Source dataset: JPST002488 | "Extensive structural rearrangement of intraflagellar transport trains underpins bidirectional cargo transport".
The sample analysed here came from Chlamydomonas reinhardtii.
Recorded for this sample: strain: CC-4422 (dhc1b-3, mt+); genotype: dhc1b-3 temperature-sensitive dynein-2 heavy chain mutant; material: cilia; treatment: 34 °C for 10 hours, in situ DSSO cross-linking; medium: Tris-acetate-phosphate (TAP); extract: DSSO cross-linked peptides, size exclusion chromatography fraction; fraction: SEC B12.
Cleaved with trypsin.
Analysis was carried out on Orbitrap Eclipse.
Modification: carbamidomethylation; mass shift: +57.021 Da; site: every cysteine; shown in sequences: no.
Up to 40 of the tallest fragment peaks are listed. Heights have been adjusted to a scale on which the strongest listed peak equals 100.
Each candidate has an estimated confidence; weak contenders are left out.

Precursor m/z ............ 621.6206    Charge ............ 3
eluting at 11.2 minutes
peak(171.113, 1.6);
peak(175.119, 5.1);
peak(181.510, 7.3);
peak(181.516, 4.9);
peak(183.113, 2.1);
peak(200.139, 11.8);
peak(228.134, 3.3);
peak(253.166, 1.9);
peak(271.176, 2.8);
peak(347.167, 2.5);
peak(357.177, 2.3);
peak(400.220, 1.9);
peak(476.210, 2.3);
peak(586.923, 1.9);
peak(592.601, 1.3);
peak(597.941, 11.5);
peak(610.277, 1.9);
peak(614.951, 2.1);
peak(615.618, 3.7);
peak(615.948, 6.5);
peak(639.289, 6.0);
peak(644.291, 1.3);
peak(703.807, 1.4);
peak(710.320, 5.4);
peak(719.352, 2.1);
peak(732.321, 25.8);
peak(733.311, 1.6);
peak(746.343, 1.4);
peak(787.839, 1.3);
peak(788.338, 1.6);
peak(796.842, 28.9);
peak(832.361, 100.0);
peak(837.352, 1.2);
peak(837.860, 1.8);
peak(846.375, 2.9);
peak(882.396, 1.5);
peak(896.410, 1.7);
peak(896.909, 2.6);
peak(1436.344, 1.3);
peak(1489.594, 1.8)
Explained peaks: 175.119 y1 | 347.167 y3 | 476.210 y4 | 733.311 y6 | 639.289 y11^2 | 703.807 y12^2 | 732.321 y13^2 | 796.842 y14^2 | 832.361 y15^2 | 896.410 y16^2 | 597.941 y16^3 | 200.139 b2 | 271.176 b3 | 400.220 b4 | 787.839 y14-H2O^2 | 183.113 b2-NH3 | 253.166 b3-H2O | 615.618 p-H2O^3 | 615.948 p-NH3^3 | 788.338 y14-H2O^2 iso1 | 896.909 y16^2 iso1
Best candidate: AKAEGEASRETQEEGDR - almost certain, 99%
Elemental formula: C72H119N25O33
Calculated mass: 1861.8402 Da
Precursor error: -0.1 ppm
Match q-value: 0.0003
From protein: Uncharacterized protein (CHLRE_04g216000v5, A0A2K3DTQ6)
Location: 469-485
Taxon: Chlamydomonas reinhardtii
Measured neutral mass: 1861.840 Da